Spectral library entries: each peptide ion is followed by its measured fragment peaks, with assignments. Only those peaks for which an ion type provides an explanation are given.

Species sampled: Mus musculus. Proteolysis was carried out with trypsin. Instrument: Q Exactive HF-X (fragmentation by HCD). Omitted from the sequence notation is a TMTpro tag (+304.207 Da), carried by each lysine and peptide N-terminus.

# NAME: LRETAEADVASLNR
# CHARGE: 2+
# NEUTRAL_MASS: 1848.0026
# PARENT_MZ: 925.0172
m/z (Th), Abund, ion
112.09, 0.13, imm R-NH3
158.09, 0.10, y1-NH3
173.13, 0.06, int(SL-CO)
175.12, 0.63, y1
201.12, 0.06, int(SL)
272.14, 0.23, y2-NH3
289.16, 0.07, y2
305.22, 0.08, tag ion
418.30, 0.09, b1
472.25, 0.06, y4-NH3
489.28, 0.06, y4
560.32, 0.07, y5
574.40, 0.08, b2
595.82, 0.32, b8++
645.36, 0.13, b9++
659.39, 1.00, y6
675.45, 0.06, a3
680.88, 0.13, b10++
681.38, 0.19, b10++ iso1
715.39, 0.11, b11-H2O++
715.89, 0.18, b11-H2O++ iso1
724.39, 0.09, b11++
724.90, 0.14, b11++ iso1
845.45, 0.14, y8
916.01, 0.08, precursor-H2O++
916.51, 0.69, precursor-NH3++
976.58, 0.07, a6
1004.58, 0.11, b6
1146.58, 0.07, y11
1147.58, 0.08, y11 iso1
1173.62, 0.10, b8-NH3
1190.64, 0.66, b8
1191.64, 0.67, b8 iso1
1275.63, 0.07, y12
1276.63, 0.09, y12 iso1
How sure: confident

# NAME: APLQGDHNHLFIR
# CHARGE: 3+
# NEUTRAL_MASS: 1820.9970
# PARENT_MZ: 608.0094
m/z (Th), Abund, ion
110.07, 1.00, imm H
112.09, 0.06, imm R-NH3
120.08, 0.05, imm F
175.12, 0.34, y1
252.11, 0.09, int(HN)
305.22, 0.31, tag ion
348.26, 0.10, a1
376.26, 0.54, b1
435.27, 0.15, y3
468.77, 0.06, y7++
548.36, 0.18, y4
558.40, 0.06, a3
569.31, 0.10, b8++
586.39, 0.13, b3
610.31, 0.08, y10-NH3++
685.42, 0.31, y5
715.38, 0.05, y12-NH3++
723.89, 0.10, y12++
799.47, 0.22, y6
886.51, 0.09, b6
936.52, 0.22, y7
1108.58, 0.19, y9
1236.64, 0.11, y10
1446.78, 0.13, y12
How sure: fairly confident